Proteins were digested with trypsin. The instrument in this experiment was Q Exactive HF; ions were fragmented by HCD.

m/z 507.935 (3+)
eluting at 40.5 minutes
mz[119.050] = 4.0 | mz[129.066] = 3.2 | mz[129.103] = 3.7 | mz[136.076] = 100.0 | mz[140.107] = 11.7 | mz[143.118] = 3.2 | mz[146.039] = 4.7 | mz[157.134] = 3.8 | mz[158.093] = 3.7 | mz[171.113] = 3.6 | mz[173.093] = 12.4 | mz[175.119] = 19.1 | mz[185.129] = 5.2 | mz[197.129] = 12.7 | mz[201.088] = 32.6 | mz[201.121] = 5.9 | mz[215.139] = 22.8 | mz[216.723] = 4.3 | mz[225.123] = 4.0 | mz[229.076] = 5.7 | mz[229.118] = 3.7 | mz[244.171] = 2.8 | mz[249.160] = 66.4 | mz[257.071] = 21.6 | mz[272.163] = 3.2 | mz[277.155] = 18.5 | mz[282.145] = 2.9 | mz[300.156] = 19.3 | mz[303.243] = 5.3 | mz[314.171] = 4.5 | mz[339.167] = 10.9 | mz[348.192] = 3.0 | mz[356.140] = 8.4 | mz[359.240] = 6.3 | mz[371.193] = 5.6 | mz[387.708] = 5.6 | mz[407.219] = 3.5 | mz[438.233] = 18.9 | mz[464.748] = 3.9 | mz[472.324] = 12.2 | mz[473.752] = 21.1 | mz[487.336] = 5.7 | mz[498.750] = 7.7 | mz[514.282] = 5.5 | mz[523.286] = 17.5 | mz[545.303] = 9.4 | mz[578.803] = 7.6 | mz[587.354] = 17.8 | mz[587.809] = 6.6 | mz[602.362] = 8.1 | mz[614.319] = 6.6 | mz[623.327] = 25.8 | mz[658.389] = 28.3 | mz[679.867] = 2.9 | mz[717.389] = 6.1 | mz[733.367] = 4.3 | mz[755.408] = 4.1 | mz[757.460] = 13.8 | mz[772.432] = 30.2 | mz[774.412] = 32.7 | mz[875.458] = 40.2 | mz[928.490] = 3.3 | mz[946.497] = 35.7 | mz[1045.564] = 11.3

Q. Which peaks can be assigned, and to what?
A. {"136.076": "Imm-Y", "143.118": "int(VA-CO)", "157.134": "int(LA-CO)", "158.093": "y1-NH3", "171.113": "int(VA)", "173.093": "int(AT)", "175.119": "y1", "185.129": "int(LA)", "201.088": "int(AE)", "229.118": "int(EV)", "244.171": "y3++", "249.160": "a2", "272.163": "int(VAT)", "277.155": "b2", "282.145": "int(AEV-H2O)", "300.156": "int(AEV)", "314.171": "int(LAE)", "348.192": "b3", "359.240": "y2", "371.193": "int(AEVA)", "387.708": "y6++", "438.233": "y7++", "464.748": "y8-H2O++", "473.752": "y8++", "487.336": "y3", "514.282": "y9-H2O++", "523.286": "y9++", "578.803": "y10-H2O++", "587.809": "y10++", "602.362": "y4", "614.319": "y11-H2O++", "623.327": "y11++", "679.867": "y12++", "717.389": "y5", "774.412": "y6", "875.458": "y7", "928.490": "y8-H2O", "946.497": "y8", "1045.564": "y9"}

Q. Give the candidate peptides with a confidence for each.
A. {"YLAEVATGDDKK[Propionyl]R": "85%"}